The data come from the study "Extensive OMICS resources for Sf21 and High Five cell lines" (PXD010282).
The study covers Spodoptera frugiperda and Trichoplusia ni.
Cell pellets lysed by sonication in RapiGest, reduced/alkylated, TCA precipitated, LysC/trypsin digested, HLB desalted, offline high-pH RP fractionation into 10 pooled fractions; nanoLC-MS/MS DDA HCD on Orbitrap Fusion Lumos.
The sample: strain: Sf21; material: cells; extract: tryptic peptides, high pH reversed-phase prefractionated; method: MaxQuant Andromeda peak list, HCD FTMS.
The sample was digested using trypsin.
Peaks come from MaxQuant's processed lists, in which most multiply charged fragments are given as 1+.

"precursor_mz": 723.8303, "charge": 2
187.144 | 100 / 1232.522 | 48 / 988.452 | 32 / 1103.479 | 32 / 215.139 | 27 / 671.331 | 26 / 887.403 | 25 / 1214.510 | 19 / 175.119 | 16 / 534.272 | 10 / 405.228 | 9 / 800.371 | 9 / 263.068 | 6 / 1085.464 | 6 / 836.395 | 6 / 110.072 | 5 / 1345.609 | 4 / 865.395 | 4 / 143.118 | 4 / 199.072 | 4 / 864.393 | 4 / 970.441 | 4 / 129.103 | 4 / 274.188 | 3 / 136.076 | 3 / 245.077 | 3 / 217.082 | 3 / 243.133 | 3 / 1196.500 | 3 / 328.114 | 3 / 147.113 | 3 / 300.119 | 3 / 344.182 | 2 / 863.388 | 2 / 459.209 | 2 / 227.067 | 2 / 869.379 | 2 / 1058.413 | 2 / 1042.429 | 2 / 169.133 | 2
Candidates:
* TLEDTSEHEMVR | near certain, 99%
Mods: none
Molecular formula: C58H95N17O24S
Error: +0.3 ppm
Matched intensity: 89%
Cleavages seen: 11 of 11
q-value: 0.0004
Neutral mass: 1445.646 Da
Order taken from the database: none
Interpreted peaks: 110.072 is H immonium; 175.119 is y1; 187.144 is a2; 199.072 is DT-H2O internal; 215.139 is b2; 217.082 is DT internal; 227.067 is ED-H2O internal; 243.133 is LE internal; 245.077 is ED internal; 274.188 is y2; 344.182 is b3; 405.228 is y3; 459.209 is b4; 534.272 is y4; 671.331 is y5; 800.371 is y6; 887.403 is y7; 970.441 is y8-H2O; 988.452 is y8; 1042.429 is b9; 1085.464 is y9-H2O; 1103.479 is y9; 1214.510 is y10-H2O; 1232.522 is y10; 1345.609 is y11